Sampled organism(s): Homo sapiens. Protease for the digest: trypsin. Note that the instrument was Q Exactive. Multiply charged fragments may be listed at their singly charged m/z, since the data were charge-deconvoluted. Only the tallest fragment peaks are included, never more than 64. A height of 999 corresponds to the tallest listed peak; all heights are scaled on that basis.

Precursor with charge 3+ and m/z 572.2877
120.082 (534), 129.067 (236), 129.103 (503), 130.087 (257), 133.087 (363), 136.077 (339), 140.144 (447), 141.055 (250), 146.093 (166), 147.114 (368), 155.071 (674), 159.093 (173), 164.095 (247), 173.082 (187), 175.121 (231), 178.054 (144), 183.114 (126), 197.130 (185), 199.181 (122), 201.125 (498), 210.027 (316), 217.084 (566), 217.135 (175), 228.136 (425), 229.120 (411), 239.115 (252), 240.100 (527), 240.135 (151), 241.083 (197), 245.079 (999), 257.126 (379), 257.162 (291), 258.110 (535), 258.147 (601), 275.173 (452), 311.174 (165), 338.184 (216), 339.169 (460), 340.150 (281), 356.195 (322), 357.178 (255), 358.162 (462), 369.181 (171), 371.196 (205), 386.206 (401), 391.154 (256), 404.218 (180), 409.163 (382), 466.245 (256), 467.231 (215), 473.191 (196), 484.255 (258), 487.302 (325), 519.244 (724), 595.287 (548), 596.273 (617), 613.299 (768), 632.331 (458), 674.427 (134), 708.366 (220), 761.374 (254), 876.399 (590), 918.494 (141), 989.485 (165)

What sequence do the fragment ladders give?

The neutral mass is 1713.841 Da for the 3+ precursor at m/z 572.2877.

Start at 19.018 (water plus a proton) and follow the y series from the C-terminus:
y1 147.114: +128.096 = K
y2 275.173: +128.059 = Q
y3 404.218: +129.045 = E
y4 519.244: +115.026 = D
y5 632.331: +113.087 = L/I
y6 761.374: +129.043 = E
y7 876.399: +115.025 = D
y8 989.485: +113.086 = L/I
Delta (MH+ - last y): 725.36 = unidentified residues

Reading from the N-terminal end, the b series starts at a proton (1.007):
b2 257.126: +256.119 = maybe Q + Q
b3 356.195: +99.069 = V
b4 484.255: +128.060 = Q
b5 613.299: +129.044 = E

Given the precursor mass, the b ion at 613.299 and the y ion at 989.485 break bonds that are 113.07 apart: L/I

What the steps support is (256.119 Da)VQELLDELDEQK; they leave the rest open. L stands for leucine or isoleucine, which have the same mass.

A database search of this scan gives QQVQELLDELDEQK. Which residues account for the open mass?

256.119: QQ, 256.117 by calculation
Peptide mass: 1713.842 Da (calculated).

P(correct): 99%
Identified fragments: 245.079 is int DE, 613.299 is b5, 519.244 is y4, 596.273 is b5-NH3, 258.147 is y2-NH3, 876.399 is y7, 217.084 is int DE-CO, 595.287 is b5-H2O, 258.110 is int QE, 240.100 is b2-NH3, 129.103 is y1-H2O, 201.125 is int LD-CO, 358.162 is int LDE, 339.169 is b3-NH3, 632.331 is y5, 275.173 is y2, 228.136 is int QV, 229.120 is int LD, 386.206 is y3-H2O, 257.126 is b2, 147.114 is y1, 356.195 is b3, 257.162 is y2-H2O, 484.255 is b4, 130.087 is y1-NH3, 466.245 is b4-H2O, 357.178 is int VQE, 761.374 is y6, 239.115 is b2-H2O, 708.366 is b6-H2O, 338.184 is b3-H2O, 467.231 is b4-NH3, 371.196 is int QEL, 473.191 is int DELD, 404.218 is y3, 989.485 is y8